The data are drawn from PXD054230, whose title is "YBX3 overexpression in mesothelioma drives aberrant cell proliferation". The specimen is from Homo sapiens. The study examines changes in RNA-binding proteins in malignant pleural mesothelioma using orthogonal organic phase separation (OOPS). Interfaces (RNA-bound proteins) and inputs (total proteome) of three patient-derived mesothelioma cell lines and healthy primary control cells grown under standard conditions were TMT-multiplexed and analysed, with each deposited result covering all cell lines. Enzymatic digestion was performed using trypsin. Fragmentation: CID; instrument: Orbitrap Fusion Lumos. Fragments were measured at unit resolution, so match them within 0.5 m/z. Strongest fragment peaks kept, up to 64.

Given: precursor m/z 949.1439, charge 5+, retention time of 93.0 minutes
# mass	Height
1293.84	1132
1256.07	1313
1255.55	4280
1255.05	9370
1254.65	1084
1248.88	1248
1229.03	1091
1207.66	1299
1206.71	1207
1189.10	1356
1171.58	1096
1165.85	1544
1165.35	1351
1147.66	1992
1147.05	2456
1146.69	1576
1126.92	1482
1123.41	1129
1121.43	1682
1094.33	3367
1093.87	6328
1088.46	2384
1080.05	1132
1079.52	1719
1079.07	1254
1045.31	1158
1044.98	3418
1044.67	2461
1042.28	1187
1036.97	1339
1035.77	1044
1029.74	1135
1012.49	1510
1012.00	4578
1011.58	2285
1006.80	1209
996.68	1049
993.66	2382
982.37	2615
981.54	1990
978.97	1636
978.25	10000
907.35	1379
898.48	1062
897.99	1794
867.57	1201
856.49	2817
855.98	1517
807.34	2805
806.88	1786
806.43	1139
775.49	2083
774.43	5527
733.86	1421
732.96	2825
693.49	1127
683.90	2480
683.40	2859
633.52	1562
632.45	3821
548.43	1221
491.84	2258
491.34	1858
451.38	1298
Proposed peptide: [TMTpro]-TLLPHDPTADVFVTPAEEK[TMTpro]PIEIQWVK[TMTpro]PEPK[TMTpro]
Confidence in the match: very likely
Modified residues: a TMTpro tag on the N-terminus, a TMTpro tag on K19, a TMTpro tag on K27 and a TMTpro tag on K31 | Molecular formula: C196[13C]28H354N42[15N]8O60 | Monoisotopic mass: 4740.6889 Da | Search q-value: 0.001 | Stretches of unproven order: T1-L3, P4-D6, P7-D10, T14-V26, P28-E29
Fragment annotation: {"y1": 451.38, "y2": 548.43, "y4": 774.43, "y5": 1206.71, "b3": 632.45, "b6": 981.54, "b10^2+": 683.40, "b11^2+": 732.96, "b12^2+": 806.43, "b13^2+": 855.98, "a2 or b6^2+": 491.34, "b3 isotope": 633.52, "y4 isotope": 775.49}